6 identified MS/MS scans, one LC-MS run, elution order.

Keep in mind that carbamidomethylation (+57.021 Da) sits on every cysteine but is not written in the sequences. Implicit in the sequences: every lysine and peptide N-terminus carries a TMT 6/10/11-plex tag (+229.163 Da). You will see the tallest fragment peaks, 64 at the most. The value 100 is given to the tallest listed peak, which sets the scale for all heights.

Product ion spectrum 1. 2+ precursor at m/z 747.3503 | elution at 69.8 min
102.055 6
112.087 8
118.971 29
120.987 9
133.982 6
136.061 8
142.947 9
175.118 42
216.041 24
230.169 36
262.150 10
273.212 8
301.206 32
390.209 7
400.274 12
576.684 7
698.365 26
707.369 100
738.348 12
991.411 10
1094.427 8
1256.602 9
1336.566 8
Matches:
#1 AVCSTY(ph)LQSR (prob. 90%)
Peak annotations:
102.055 6 none
112.087 8 imm. R-NH3
118.971 29 none
120.987 9 none
133.982 6 none
136.061 8 none
142.947 9 none
175.118 42 y1
216.041 24 imm. Y(ph)
230.169 36 whole tag
262.150 10 y2
273.212 8 a1
301.206 32 b1
390.209 7 y3
400.274 12 b2
576.684 7 none
698.365 26 p-H3PO4^2+
707.369 100 none
738.348 12 p-H2O^2+
991.411 10 b6
1094.427 8 y8
1256.602 9 none
1336.566 8 none

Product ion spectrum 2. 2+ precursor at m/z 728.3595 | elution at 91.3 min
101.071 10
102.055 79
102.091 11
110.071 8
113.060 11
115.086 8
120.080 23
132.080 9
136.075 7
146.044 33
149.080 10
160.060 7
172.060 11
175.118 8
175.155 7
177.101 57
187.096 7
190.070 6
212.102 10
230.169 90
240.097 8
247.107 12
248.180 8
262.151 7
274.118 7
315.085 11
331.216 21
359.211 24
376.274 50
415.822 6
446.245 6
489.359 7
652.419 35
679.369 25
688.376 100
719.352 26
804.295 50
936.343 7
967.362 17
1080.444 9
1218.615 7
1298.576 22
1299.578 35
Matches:
#1 ESY(ph)DYLK (prob. 99%)
Peak annotations:
101.071 10 none
102.055 79 imm. E
102.091 11 none
110.071 8 none
113.060 11 none
115.086 8 none
120.080 23 none
132.080 9 none
136.075 7 imm. Y
146.044 33 none
149.080 10 none
160.060 7 none
172.060 11 none
175.118 8 none
175.155 7 none
177.101 57 none
187.096 7 none
190.070 6 none
212.102 10 none
230.169 90 whole tag
240.097 8 none
247.107 12 none
248.180 8 none
262.151 7 none
274.118 7 none
315.085 11 none
331.216 21 a1
359.211 24 b1
376.274 50 y1
415.822 6 none
446.245 6 b2
489.359 7 y2
652.419 35 y3
679.369 25 p-H3PO4^2+
688.376 100 none
719.352 26 p-H2O^2+
804.295 50 b4
936.343 7 none
967.362 17 b5
1080.444 9 b6
1218.615 7 none
1298.576 22 none
1299.578 35 none

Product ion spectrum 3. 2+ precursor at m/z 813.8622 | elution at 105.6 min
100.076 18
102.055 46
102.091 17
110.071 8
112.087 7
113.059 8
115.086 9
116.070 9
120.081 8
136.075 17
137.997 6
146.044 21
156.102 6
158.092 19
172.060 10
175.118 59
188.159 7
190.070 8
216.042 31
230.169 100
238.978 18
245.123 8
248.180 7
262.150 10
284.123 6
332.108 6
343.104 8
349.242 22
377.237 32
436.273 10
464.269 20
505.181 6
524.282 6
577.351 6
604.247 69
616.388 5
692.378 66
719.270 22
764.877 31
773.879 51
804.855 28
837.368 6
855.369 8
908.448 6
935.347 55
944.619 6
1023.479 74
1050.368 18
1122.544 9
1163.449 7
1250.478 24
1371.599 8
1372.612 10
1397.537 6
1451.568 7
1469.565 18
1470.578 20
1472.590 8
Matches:
#1 FSLDSEDVY(ph)SR (prob. 99%)
Peak annotations:
100.076 18 none
102.055 46 imm. E
102.091 17 none
110.071 8 none
112.087 7 imm. R-NH3
113.059 8 none
115.086 9 none
116.070 9 none
120.081 8 imm. F
136.075 17 imm. Y
137.997 6 none
146.044 21 none
156.102 6 none
158.092 19 y1-NH3
172.060 10 none
175.118 59 y1
188.159 7 none
190.070 8 none
216.042 31 imm. Y(ph)
230.169 100 whole tag
238.978 18 none
245.123 8 y2-NH3
248.180 7 none
262.150 10 y2
284.123 6 none
332.108 6 int. DSE
343.104 8 int. VY(ph)
349.242 22 a1
377.237 32 b1
436.273 10 a2
464.269 20 b2
505.181 6 y3
524.282 6 none
577.351 6 b3
604.247 69 y4
616.388 5 none
692.378 66 b4
719.270 22 y5
764.877 31 p-H3PO4^2+
773.879 51 none
804.855 28 p-H2O^2+
837.368 6 none
855.369 8 none
908.448 6 b6
935.347 55 y7
944.619 6 none
1023.479 74 b7
1050.368 18 y8
1122.544 9 b8
1163.449 7 y9
1250.478 24 y10
1371.599 8 none
1372.612 10 none
1397.537 6 none
1451.568 7 none
1469.565 18 none
1470.578 20 none
1472.590 8 none

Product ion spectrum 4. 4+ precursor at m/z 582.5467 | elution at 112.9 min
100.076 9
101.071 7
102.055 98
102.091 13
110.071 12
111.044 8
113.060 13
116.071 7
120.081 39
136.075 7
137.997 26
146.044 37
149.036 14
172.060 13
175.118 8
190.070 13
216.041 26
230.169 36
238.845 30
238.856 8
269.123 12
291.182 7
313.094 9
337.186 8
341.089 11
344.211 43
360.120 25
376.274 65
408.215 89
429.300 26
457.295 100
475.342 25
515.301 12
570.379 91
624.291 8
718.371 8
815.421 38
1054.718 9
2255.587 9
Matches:
#1 NLIPM(ox)DPNGLSDPY(ph)VK (prob. 90%)
Peak annotations:
100.076 9 none
101.071 7 none
102.055 98 none
102.091 13 none
110.071 12 none
111.044 8 none
113.060 13 none
116.071 7 none
120.081 39 none
136.075 7 imm. Y
137.997 26 none
146.044 37 none
149.036 14 none
172.060 13 none
175.118 8 none
190.070 13 none
216.041 26 imm. Y(ph)
230.169 36 whole tag
238.845 30 none
238.856 8 none
269.123 12 int. PNG
291.182 7 none
313.094 9 int. PY(ph)-CO
337.186 8 none
341.089 11 int. PY(ph)
344.211 43 b1
360.120 25 int. PM(ox)D
376.274 65 y1
408.215 89 y4^2+
429.300 26 a2
457.295 100 b2
475.342 25 y2
515.301 12 none
570.379 91 b3
624.291 8 none
718.371 8 y3
815.421 38 y4
1054.718 9 none
2255.587 9 none

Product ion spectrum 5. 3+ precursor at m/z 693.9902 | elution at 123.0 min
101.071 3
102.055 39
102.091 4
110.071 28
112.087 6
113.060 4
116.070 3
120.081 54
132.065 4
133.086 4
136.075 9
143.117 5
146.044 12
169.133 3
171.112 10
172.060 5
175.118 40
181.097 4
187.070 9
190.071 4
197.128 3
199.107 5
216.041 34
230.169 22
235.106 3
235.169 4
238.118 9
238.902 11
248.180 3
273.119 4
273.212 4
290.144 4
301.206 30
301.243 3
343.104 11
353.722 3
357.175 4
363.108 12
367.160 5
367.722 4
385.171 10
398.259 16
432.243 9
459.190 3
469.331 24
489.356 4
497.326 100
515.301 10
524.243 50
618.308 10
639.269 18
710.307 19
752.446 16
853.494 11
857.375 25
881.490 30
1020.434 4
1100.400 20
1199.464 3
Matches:
#1 APVPTGEVY(ph)FADSFDR (prob. 99%)
Peak annotations:
101.071 3 none
102.055 39 imm. E
102.091 4 none
110.071 28 none
112.087 6 imm. R-NH3
113.060 4 none
116.070 3 none
120.081 54 imm. F
132.065 4 none
133.086 4 none
136.075 9 imm. Y
143.117 5 none
146.044 12 none
169.133 3 int. PV-CO
171.112 10 int. PT-CO
172.060 5 none
175.118 40 y1
181.097 4 int. PT-H2O
187.070 9 int. GE
190.071 4 none
197.128 3 int. PV
199.107 5 int. PT
216.041 34 imm. Y(ph)
230.169 22 whole tag
235.106 3 int. SF
235.169 4 none
238.118 9 none
238.902 11 none
248.180 3 none
273.119 4 y2-NH3
273.212 4 a1
290.144 4 y2
301.206 30 b1
301.243 3 none
343.104 11 int. VY(ph)
353.722 3 none
357.175 4 none
363.108 12 none
367.160 5 none
367.722 4 none
385.171 10 int. PTGE
398.259 16 b2
432.243 9 none
459.190 3 none
469.331 24 a3
489.356 4 none
497.326 100 b3
515.301 10 none
524.243 50 y4
618.308 10 none
639.269 18 y5
710.307 19 y6
752.446 16 b6
853.494 11 a7
857.375 25 y7
881.490 30 b7
1020.434 4 none
1100.400 20 y8
1199.464 3 y9

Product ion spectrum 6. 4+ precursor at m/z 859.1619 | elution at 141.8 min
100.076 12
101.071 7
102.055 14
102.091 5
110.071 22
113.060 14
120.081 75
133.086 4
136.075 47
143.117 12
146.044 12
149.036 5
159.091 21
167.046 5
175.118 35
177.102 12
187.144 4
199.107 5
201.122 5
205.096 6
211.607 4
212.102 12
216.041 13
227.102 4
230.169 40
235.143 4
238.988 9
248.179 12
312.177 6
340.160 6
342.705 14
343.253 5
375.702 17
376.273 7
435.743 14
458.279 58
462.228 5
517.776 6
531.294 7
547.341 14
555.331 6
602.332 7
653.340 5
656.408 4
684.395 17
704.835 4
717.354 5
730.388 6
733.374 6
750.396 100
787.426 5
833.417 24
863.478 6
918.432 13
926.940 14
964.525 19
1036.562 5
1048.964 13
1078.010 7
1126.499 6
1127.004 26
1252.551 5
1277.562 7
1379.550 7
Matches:
#1 LDPYDSSEDDKEY(ph)VGFATLPNQVHR (prob. 98%)
Peak annotations:
100.076 12 none
101.071 7 imm. Q
102.055 14 imm. E
102.091 5 none
110.071 22 imm. H
113.060 14 none
120.081 75 imm. F
133.086 4 none
136.075 47 imm. Y
143.117 12 none
146.044 12 none
149.036 5 none
159.091 21 none
167.046 5 none
175.118 35 y1
177.102 12 int. GF-CO
187.144 4 none
199.107 5 none
201.122 5 none
205.096 6 int. GF
211.607 4 none
212.102 12 int. PN
216.041 13 imm. Y(ph)
227.102 4 none
230.169 40 whole tag
235.143 4 none
238.988 9 none
248.179 12 none
312.177 6 y2
340.160 6 int. PNQ
342.705 14 none
343.253 5 b1
375.702 17 y6^2+
376.273 7 none
435.743 14 none
458.279 58 b2
462.228 5 none
517.776 6 none
531.294 7 none
547.341 14 none
555.331 6 b3
602.332 7 int. DKE
653.340 5 y5
656.408 4 none
684.395 17 none
704.835 4 none
717.354 5 int. EDDK
730.388 6 none
733.374 6 y6-NH3
750.396 100 y6
787.426 5 none
833.417 24 b5
863.478 6 y7
918.432 13 b12-NH3^2+
926.940 14 b12^2+
964.525 19 y8
1036.562 5 none
1048.964 13 none
1078.010 7 none
1126.499 6 b15^2+
1127.004 26 none
1252.551 5 none
1277.562 7 b18-NH3^2+
1379.550 7 none

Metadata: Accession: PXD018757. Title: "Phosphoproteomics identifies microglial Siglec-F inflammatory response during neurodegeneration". The sample under study is from Mus musculus. Sample details: method: TMT labelled, phosphopeptide enrichment, LC-MS/MS; extract: phosphotyrosine enrichment. The proteins underwent trypsin digestion. Fragmentation mode: HCD.